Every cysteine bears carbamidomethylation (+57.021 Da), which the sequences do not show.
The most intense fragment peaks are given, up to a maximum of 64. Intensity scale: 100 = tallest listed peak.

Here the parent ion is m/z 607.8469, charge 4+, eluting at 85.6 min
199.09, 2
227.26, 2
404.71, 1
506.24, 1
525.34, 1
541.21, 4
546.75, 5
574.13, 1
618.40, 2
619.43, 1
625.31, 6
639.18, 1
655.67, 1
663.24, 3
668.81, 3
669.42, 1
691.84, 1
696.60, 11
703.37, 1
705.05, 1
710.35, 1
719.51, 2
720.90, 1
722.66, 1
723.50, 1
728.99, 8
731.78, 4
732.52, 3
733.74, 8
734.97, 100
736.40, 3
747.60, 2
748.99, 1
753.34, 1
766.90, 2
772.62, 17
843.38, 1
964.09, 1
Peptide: LVISELKKDSSAPIKSLLDRSE 85%; alternatively something unlisted 15%
Mods: none | Chemical formula: C106H186N28O36 | Calculated mass: 2427.3585 Da | Precursor neutral mass: 2427.358 Da
Ion assignments:
199.09, 2 (?)
227.26, 2 (?)
404.71, 1 (?)
506.24, 1 (?)
525.34, 1 (?)
541.21, 4 (?)
546.75, 5 (?)
574.13, 1 (?)
618.40, 2 (?)
619.43, 1 (?)
625.31, 6 (?)
639.18, 1 (?)
655.67, 1 (?)
663.24, 3 (?)
668.81, 3 (?)
669.42, 1 (?)
691.84, 1 (?)
696.60, 11 (?)
703.37, 1 (?)
705.05, 1 (?)
710.35, 1 (?)
719.51, 2 (?)
720.90, 1 (?)
722.66, 1 (?)
723.50, 1 (?)
728.99, 8 (?)
731.78, 4 (?)
732.52, 3 (?)
733.74, 8 (?)
734.97, 100 (?)
736.40, 3 (?)
747.60, 2 (?)
748.99, 1 (?)
753.34, 1 (?)
766.90, 2 (?)
772.62, 17 (y21 3+)
843.38, 1 (?)
964.09, 1 (?)

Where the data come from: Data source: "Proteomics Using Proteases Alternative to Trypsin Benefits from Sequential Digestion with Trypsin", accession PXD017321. Organism(s): Schizosaccharomyces pombe OY26. Experimental condition: strain: oy26; material: whole cell lysate; extract: in-gel digest with GluC. Enzyme: Glu-C. The fragmentation method was CID, and the measurements were made on LTQ Orbitrap Elite. Low-resolution MS/MS; allow 0.5 m/z on fragment masses.